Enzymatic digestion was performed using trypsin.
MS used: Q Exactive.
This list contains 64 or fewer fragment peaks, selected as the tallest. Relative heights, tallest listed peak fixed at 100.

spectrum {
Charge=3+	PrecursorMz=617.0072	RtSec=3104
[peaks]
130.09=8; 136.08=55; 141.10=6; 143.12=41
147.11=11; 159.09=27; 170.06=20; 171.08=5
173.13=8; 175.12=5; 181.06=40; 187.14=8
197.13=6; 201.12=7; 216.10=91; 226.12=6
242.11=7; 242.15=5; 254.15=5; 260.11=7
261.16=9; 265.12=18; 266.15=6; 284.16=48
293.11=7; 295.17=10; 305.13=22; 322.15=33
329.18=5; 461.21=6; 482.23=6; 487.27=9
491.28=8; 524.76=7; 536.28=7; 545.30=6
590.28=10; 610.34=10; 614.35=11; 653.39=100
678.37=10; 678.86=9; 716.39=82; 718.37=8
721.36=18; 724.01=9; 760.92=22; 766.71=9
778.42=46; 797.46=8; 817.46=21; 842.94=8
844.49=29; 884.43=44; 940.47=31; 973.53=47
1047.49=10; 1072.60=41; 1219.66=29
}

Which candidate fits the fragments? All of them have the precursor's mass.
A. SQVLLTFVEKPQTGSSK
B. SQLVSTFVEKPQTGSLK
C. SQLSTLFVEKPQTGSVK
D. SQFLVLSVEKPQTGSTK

Candidate C, SQLSTLFVEKPQTGSVK.

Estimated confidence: almost certain
Ion assignments: 147.11 y1; 491.28 y5; 716.39 y7; 844.49 y8; 973.53 y9; 487.27 y9²⁺; 1072.60 y10; 1219.66 y11; 610.34 y11²⁺; 760.92 y14²⁺; 817.46 y15²⁺; 216.10 b2; 329.18 b3; 130.09 y1-NH3; 842.94 b16-H2O²⁺